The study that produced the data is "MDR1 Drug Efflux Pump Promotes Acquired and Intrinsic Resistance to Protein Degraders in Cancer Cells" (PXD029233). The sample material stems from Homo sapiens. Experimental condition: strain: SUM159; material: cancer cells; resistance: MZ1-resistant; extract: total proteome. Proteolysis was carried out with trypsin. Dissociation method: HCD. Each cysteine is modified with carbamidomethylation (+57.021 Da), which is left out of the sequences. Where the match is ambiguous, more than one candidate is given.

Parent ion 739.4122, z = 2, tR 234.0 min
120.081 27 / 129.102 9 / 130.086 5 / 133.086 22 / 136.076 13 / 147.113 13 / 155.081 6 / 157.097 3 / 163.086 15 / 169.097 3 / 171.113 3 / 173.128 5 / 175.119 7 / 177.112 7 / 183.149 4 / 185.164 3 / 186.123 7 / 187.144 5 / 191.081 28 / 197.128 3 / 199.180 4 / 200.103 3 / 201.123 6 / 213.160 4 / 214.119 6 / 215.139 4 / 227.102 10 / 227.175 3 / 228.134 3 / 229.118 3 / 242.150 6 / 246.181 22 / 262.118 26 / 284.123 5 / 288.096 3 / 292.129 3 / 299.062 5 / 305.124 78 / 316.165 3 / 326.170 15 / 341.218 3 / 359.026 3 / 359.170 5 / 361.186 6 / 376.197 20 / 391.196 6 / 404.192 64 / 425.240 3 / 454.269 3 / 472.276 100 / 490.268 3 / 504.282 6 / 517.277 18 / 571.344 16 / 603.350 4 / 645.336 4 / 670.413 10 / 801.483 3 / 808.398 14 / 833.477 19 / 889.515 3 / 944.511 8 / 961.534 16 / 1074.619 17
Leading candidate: (+43.01)-FNVLQYVVPEVK (90%)
PTMs: carbamylation on the N-terminus | Intensity explained: 81% | Cleavages seen: 10 of 11 | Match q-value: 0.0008 | From protein: Eukaryotic translation initiation factor 3 subunit A (EIF3A, Q14152) | Position in protein: 377-388 | Species: Homo sapiens | Residues whose order the peaks leave open: P9-E10
Fragment assignments:
120.081 27 "imm F" / 129.102 9 "y1-18" / 130.086 5 "y1-17" / 133.086 22 "unassigned" / 136.076 13 "imm Y" / 147.113 13 "y1" / 155.081 6 "unassigned" / 157.097 3 "unassigned" / 163.086 15 "a1" / 169.097 3 "unassigned" / 171.113 3 "unassigned" / 173.128 5 "unassigned" / 175.119 7 "unassigned" / 177.112 7 "unassigned" / 183.149 4 "unassigned" / 185.164 3 "int. VL-28" / 186.123 7 "int. NV-28" / 187.144 5 "unassigned" / 191.081 28 "b1" / 197.128 3 "int. VP" / 199.180 4 "unassigned" / 200.103 3 "unassigned" / 201.123 6 "int. EV-28" / 213.160 4 "int. VL" / 214.119 6 "int. NV" / 215.139 4 "unassigned" / 227.102 10 "int. PE" / 227.175 3 "unassigned" / 228.134 3 "unassigned" / 229.118 3 "int. EV" / 242.150 6 "int. LQ" / 246.181 22 "y2" / 262.118 26 "unassigned" / 284.123 5 "unassigned" / 288.096 3 "b2-17" / 292.129 3 "int. QY" / 299.062 5 "unassigned" / 305.124 78 "b2" / 316.165 3 "unassigned" / 326.170 15 "int. VPE" / 341.218 3 "int. VLQ" / 359.026 3 "unassigned" / 359.170 5 "unassigned" / 361.186 6 "unassigned" / 376.197 20 "a3" / 391.196 6 "int. QYV" / 404.192 64 "b3" / 425.240 3 "int. VVPE" / 454.269 3 "y4-18" / 472.276 100 "y4" / 490.268 3 "int. QYVV" / 504.282 6 "int. VLQY" / 517.277 18 "b4" / 571.344 16 "y5" / 603.350 4 "unassigned" / 645.336 4 "b5" / 670.413 10 "y6" / 801.483 3 "unassigned" / 808.398 14 "b6" / 833.477 19 "y7" / 889.515 3 "unassigned" / 944.511 8 "y8-17" / 961.534 16 "y8" / 1074.619 17 "y9"